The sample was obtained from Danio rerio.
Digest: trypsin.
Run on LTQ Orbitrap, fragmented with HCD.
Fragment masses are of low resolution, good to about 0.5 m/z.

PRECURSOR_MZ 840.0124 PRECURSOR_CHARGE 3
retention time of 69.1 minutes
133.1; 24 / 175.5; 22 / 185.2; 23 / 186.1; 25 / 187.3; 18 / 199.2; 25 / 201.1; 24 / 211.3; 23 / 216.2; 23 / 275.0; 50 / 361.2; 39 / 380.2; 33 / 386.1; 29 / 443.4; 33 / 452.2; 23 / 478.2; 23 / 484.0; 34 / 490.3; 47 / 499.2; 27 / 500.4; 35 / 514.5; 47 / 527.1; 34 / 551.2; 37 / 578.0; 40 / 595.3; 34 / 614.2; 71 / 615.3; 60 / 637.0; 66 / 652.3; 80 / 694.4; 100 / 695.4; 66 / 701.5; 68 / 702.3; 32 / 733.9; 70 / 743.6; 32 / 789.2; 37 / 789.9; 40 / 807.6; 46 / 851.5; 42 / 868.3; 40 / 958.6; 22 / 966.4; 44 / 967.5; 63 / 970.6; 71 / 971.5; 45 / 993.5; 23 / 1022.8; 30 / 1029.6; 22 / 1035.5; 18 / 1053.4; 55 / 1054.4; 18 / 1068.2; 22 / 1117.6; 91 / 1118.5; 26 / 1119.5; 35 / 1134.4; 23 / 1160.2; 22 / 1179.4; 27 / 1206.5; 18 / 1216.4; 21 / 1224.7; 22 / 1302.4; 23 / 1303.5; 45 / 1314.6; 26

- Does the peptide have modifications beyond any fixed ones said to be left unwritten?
  Yes. Modification entry: carbamidomethylation on C8, carbamidomethylation on C9 and oxidation on M12.

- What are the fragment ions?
  361.2 y3, 490.3 y4, 694.4 y6, 970.6 y8, 1117.6 y9, 1216.4 y10, 275.0 b2, 551.2 b4, 652.3 b5, 868.3 b7, 1302.4 b10, 701.5 b11(2+), 386.1 b3-H2O, 971.5 y8+i, 1118.5 y9+i

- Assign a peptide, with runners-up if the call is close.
  HHEFTSEC[Carbamidomethyl]C[Carbamidomethyl]NVM[Oxidation]EFGFESVR [0.99]